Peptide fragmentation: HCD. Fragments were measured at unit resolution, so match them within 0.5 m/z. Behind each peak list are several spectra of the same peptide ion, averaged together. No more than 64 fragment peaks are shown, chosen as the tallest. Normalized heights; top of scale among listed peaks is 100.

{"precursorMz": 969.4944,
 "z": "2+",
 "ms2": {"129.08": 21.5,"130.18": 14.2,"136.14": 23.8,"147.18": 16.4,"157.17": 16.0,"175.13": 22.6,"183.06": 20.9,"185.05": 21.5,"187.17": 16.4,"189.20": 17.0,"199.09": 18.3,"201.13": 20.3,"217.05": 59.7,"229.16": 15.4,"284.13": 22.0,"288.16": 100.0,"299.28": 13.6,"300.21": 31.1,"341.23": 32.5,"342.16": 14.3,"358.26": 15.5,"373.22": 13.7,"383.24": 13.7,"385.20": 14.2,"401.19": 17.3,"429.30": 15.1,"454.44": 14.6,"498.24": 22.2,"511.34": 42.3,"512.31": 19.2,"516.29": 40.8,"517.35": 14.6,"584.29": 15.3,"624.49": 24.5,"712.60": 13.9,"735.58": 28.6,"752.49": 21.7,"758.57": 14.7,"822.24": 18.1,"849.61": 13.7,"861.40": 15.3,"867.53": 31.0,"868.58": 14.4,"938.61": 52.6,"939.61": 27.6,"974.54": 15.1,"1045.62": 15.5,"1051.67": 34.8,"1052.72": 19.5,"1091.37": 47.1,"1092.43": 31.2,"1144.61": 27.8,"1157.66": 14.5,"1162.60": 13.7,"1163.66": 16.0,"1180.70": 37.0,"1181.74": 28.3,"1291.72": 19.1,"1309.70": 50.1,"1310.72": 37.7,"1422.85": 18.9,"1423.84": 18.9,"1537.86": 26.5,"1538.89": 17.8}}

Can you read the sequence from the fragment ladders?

The precursor at m/z 969.4944 with charge 2+ has a neutral mass of 1936.974 Da.

From the C-terminus, the y series, with water plus one proton (19.018) as its origin:
y1 147.18: +128.16 = K/Q
y2 284.13: +136.95 = H
y3 341.23: +57.10 = G
y4 454.44: +113.21 = L/I
y5 511.34: +56.90 = G
y6 624.49: +113.15 = L/I
y7 752.49: +128.00 = K/Q
y8 867.53: +115.04 = D
y9 938.61: +71.08 = A
y10 1051.67: +113.06 = L/I
y11 1180.70: +129.03 = E
y12 1309.70: +129.00 = E
y13 1422.85: +113.15 = L/I
y14 1537.86: +115.01 = D
From the last y ion to the intact peptide (MH+): 400.12 = a gap, left open

b series, read from the N-terminus, starting from a proton (1.007):
b2 217.05: +216.04 = a gap that may be C + L/I, or D + T, or E + S (this step gives no order)
b3 288.16: +71.11 = A
b4 401.19: +113.03 = L/I
b5 516.29: +115.10 = D

What the steps support is <216.04>ALDLEELAD(K/Q)LGLGH(K/Q); they leave the rest open. Each L may be isoleucine.

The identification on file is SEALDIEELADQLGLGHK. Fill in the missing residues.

216.04 Da is SE, whose residues add up to 216.075.
Calculated mass 1936.974 Da; observed 1936.974 Da.

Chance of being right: 0.99
Fragment matches:
129.08: y1-H2O
147.18: y1
189.20: a2
199.09: b2-H2O
217.05: b2
284.13: y2
288.16: b3
341.23: y3
373.22: a4
383.24: b4-H2O
401.19: b4
454.44: y4
498.24: b5-H2O
511.34: y5
512.31: y5 M+1
516.29: b5
517.35: b5 M+1
624.49: y6
752.49: y7
867.53: y8
868.58: y8 M+1
938.61: y9
939.61: y9 M+1
1051.67: y10
1052.72: y10 M+1
1163.66: y11-NH3
1180.70: y11
1181.74: y11 M+1
1291.72: y12-H2O
1309.70: y12
1310.72: y12 M+1
1422.85: y13
1423.84: y13 M+1
1537.86: y14
1538.89: y14 M+1